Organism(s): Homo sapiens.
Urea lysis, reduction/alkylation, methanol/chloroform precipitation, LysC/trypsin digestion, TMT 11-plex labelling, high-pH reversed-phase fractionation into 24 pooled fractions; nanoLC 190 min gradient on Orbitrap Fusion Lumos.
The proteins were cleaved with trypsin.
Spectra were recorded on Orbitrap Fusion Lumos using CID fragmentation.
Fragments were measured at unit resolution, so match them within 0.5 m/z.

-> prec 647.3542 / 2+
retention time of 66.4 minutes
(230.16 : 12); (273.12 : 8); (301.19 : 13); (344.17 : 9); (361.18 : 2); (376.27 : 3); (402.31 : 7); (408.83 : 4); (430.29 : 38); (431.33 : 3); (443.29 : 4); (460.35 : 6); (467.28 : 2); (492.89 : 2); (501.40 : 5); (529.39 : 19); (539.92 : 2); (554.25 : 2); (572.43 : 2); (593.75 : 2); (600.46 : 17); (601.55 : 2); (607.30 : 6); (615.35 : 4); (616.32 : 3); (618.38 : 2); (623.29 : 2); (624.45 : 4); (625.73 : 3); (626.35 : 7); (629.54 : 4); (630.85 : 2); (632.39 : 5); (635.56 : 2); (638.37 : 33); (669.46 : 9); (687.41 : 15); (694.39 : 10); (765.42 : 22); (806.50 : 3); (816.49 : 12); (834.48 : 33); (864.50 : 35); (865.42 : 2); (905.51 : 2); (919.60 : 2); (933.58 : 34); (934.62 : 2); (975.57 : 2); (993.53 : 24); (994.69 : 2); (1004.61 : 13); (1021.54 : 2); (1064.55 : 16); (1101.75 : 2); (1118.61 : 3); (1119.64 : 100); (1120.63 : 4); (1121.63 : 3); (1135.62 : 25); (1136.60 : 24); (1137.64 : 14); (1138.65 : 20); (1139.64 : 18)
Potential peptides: {"[+229.1629]-AEVASFVADR": "99%"}
Modified residues: a TMT 6/10/11-plex tag on the N-terminus | Calculated mass: 1292.6928 Da | Error: +0.8 ppm | Matched intensity: 71% | Protein: SAC3 domain-containing protein 1 (SAC3D1, A6NKF1) | Precursor neutral mass: 1292.694 Da | Order taken from the database: none
Peaks accounted for:
1119.64 → b9
430.29 → b2
864.50 → y8
933.58 → b7
638.37 → prec-H2O++
834.48 → b6
993.53 → y9
765.42 → y7
529.39 → b3
600.46 → b4
687.41 → b5
1004.61 → b8
301.19 → b1
816.49 → b6-H2O
694.39 → y6
669.46 → b5-H2O
344.17 → y3-NH3
402.31 → a2
460.35 → y4
607.30 → y5
501.40 → a3
1120.63 → b9 isotope
443.29 → y4-NH3
806.50 → a6
431.33 → b2 isotope
361.18 → y3
1101.75 → b9-H2O
934.62 → b7 isotope
975.57 → y9-H2O
572.43 → a4
865.42 → y8 isotope
994.69 → y9 isotope
601.55 → b4 isotope